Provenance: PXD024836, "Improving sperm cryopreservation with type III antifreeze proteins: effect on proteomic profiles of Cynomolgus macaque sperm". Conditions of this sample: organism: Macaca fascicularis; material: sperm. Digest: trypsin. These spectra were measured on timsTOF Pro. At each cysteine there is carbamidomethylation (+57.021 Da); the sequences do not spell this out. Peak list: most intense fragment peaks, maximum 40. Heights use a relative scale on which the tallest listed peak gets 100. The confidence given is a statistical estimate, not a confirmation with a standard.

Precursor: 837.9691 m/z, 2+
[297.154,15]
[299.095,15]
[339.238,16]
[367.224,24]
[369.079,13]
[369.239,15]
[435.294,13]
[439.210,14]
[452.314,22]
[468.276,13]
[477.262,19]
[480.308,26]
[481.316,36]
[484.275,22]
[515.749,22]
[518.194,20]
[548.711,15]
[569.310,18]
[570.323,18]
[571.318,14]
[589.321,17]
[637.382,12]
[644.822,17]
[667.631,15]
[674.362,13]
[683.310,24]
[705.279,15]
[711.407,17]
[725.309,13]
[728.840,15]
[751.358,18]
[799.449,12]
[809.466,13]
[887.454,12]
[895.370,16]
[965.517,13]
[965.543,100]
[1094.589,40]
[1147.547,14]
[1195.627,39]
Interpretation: GPVLITEPALNPLANR
Confidence: probable
Theoretical neutral mass: 1673.9465 Da
Explained intensity: 33%
Bond coverage: 6 of 15
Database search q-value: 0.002
Neutral mass: 1673.924 Da
Cleavage: one end was not made by the enzyme
Stretches of unproven order: P2-V3, P8-N11, P12-R16
Fragment assignments: 965.543 = y9 | 1094.589 = y10 | 1195.627 = y11 | 480.308 = b5 | 570.323 = y5 | 711.407 = y13++ | 589.321 = y11-H2O++ | 809.466 = y15++